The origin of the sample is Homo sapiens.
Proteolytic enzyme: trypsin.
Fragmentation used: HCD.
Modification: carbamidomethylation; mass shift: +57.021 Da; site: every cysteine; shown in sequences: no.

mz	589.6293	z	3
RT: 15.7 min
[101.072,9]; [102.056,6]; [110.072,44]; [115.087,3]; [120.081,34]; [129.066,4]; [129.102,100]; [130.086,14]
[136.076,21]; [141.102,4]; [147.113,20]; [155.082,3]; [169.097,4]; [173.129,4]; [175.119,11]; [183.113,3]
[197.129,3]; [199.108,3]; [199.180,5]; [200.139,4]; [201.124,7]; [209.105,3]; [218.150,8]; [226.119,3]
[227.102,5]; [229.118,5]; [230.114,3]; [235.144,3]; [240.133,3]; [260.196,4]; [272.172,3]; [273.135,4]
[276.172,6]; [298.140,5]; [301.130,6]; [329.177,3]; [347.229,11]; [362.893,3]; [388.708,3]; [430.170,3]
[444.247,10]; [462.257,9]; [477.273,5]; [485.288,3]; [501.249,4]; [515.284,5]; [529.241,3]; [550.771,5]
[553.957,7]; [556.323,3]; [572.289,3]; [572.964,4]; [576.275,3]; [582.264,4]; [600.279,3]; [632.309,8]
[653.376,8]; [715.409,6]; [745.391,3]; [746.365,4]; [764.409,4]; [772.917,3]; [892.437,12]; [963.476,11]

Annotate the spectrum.
| m/z | ion |
|---|---|
| 147.113 | y_1 |
| 260.196 | y_2 |
| 347.229 | y_3 |
| 462.257 | y_4 |
| 892.437 | y_9 |
| 963.476 | y_10 |
| 550.771 | y_11^2 |
| 632.309 | y_12^2 |
| 746.365 | y_14^2 |
| 276.172 | b_2 |
| 129.102 | y_1-H2O |
| 130.086 | y_1-NH3 |
| 444.247 | y_4-H2O |
| 129.066 | int(AG) |
| 173.129 | int(SI-CO) |
| 183.113 | int(SI-H2O) |
| 201.124 | int(SI) |
| 209.105 | int(HA) |
| 229.118 | int(VE) |
| 230.114 | int(TQ) |
| 273.135 | int(YH-CO) |
| 301.130 | int(YH) |
| 430.170 | int(EYH) |
| 529.241 | int(VEYH) |
| 101.072 | imm Q |
| 102.056 | imm E |
| 110.072 | imm H |
| 120.081 | imm F |
| 136.076 | imm Y |

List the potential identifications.
1) FKVEYHAGGSTQN[+0.9840]SIK - good

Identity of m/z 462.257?
For m/z 462.257, the assignment is y_4: the last 4 residues (NSIK), charge 1+.

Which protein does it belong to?
Adenosine kinase (ADK, P55263), residues 73 to 88.

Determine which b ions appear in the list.
b2.

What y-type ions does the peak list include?
y1, y2, y3, y4, y9, y10, y11, y12 and y14.